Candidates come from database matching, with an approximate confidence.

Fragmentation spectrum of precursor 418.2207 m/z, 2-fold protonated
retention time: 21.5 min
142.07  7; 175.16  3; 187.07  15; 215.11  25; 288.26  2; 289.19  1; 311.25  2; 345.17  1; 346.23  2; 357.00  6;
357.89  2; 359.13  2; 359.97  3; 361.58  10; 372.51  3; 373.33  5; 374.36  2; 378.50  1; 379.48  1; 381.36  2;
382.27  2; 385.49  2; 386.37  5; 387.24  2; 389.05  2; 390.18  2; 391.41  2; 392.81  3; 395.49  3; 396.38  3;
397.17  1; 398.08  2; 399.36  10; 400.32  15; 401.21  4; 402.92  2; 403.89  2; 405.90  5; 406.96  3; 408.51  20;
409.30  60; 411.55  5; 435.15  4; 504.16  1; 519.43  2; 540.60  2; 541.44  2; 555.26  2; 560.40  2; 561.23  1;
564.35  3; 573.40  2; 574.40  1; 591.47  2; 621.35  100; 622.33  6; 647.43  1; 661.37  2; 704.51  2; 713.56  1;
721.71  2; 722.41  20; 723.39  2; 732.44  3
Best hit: ITGEM(ox)LR
Posterior probability: 99%
Calculated mass: 834.4269 Da
Share of listed intensity explained: 62%
Bond coverage: 5 of 6
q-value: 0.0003
Precursor neutral mass: 834.427 Da
Marked peaks:
  175.16 y1 +R
  435.15 y3 +M(ox)L
  564.35 y4 +E
  621.35 y5 +G
  311.25 y5++
  722.41 y6 +T
  361.58 y6++
  215.11 b2 +IT
  401.21 b4 +GE
  187.07 a2
  409.30 precursor-H2O++
  622.33 y5 isotope
  723.39 y6 isotope

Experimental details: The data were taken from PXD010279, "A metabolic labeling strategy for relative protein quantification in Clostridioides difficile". Derived from Clostridioides difficile 630. Experimental condition: strain: 630Δerm; material: cells; extract: cytosolic protein fraction; medium: brain heart infusion (BHI) complex medium; time: late exponential phase; internal standard: 15N-labelled cells grown on 15N-CDCM. Cleavage enzyme: trypsin. Mass spectrometer LTQ Orbitrap Velos, fragmentation CID. Low-resolution MS/MS; allow 0.5 m/z on fragment masses.